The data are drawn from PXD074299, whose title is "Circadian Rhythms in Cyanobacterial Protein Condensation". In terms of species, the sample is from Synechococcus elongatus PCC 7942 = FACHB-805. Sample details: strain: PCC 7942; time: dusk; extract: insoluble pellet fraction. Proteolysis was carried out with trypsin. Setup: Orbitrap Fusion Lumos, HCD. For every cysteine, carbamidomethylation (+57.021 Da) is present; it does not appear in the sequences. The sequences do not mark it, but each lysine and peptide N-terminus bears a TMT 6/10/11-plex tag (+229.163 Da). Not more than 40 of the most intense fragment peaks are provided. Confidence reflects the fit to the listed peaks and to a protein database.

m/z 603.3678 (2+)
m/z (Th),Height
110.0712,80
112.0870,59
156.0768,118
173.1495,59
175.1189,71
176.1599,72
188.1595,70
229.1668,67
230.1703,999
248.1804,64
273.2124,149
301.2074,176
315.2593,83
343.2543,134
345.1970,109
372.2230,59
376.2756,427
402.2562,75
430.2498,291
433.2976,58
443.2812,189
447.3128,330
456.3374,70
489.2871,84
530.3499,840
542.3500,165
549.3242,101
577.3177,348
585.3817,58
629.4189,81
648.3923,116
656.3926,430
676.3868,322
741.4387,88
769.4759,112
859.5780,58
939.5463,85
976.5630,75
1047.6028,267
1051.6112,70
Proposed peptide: AEFVPGK
Estimated confidence: confident
Calculated monoisotopic mass: 1204.7222 Da; Matched intensity: 56%; Neutral mass: 1204.721 Da; Order not fixed by the main ion series: none
Annotated peaks: 376.2756 y1 | 433.2976 y2 | 530.3499 y3 | 629.4189 y4 | 301.2074 b1 | 430.2498 b2 | 577.3177 b3 | 676.3868 b4 | 273.2124 a1 | 402.2562 a2 | 549.3242 a3 | 648.3923 a4 | 230.1703 whole tag